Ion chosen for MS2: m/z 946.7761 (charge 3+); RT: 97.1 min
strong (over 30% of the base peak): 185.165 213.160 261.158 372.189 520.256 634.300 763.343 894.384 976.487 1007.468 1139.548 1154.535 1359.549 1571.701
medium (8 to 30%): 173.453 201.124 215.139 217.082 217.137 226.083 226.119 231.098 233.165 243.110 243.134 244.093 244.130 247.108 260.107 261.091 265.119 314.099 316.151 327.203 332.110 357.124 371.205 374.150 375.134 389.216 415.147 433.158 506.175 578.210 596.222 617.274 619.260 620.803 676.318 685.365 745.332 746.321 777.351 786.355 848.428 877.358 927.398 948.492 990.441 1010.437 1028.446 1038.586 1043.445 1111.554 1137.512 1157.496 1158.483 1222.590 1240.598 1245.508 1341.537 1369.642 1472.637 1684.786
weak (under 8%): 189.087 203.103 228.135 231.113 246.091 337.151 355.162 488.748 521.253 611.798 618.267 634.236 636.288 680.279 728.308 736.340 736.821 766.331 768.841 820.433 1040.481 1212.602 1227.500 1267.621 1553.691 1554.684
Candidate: VINSDRYQYTESDIFLMENMQNK, near certain, 99%
Mods: none
Monoisotopic mass: 2837.3000 Da
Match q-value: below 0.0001
Assigned peaks: a_2 (185.17), internal-ES-CO (189.09), internal-TE-CO (203.10), b_2 (213.16), internal-ES (217.08), internal-EN-H2O (226.08), internal-IN (228.14), internal-TE (231.10), internal-QN (243.11), internal-EN (244.09), y_2-NH3 (244.13), internal-NM (246.09), internal-YT-H2O (247.11), internal-MQ (260.11), internal-ME (261.09), y_2 (261.16), internal-YT (265.12), internal-ESD-H2O (314.10), internal-SDI (316.15), b_3 (327.20), internal-ESD (332.11), internal-MEN-H2O (357.12), y_3-H2O (371.21), y_3-NH3 (372.19), internal-NMQ (374.15), internal-MEN (375.13), y_3 (389.22), internal-TESD (433.16), b_8++ (488.75), internal-MENM (506.18), y_4 (520.26), b_10-H2O++ (611.80), y_5-NH3 (617.27), b_10++ (620.80), y_5 (634.30), b_11-H2O++ (676.32), b_6 (685.37), y_6-H2O (745.33), y_6-NH3 (746.32), y_6 (763.34), b_13-H2O++ (777.35), b_13++ (786.36), a_7 (820.43), b_7 (848.43), y_7-NH3 (877.36), y_7 (894.38), a_8 (948.49), b_8 (976.49), y_8-NH3 (990.44), y_8 (1007.47), a_9 (1111.55), y_9-NH3 (1137.51), b_9 (1139.55), y_9 (1154.54), a_10 (1212.60), b_10-H2O (1222.59), b_10 (1240.60), y_10 (1267.62), b_11 (1369.64), b_13-H2O (1553.69), b_13-NH3 (1554.68), b_13 (1571.70), b_14 (1684.79)

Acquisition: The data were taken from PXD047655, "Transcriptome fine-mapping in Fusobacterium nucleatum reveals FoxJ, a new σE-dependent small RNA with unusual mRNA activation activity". Species sampled: Fusobacterium nucleatum subsp. nucleatum ATCC 23726. Conditions of this sample: strain: ATCC 23726; material: cells; genome: NZ_CP028109.1. Digestion was done with trypsin. Instrument and fragmentation method: Orbitrap Fusion, HCD.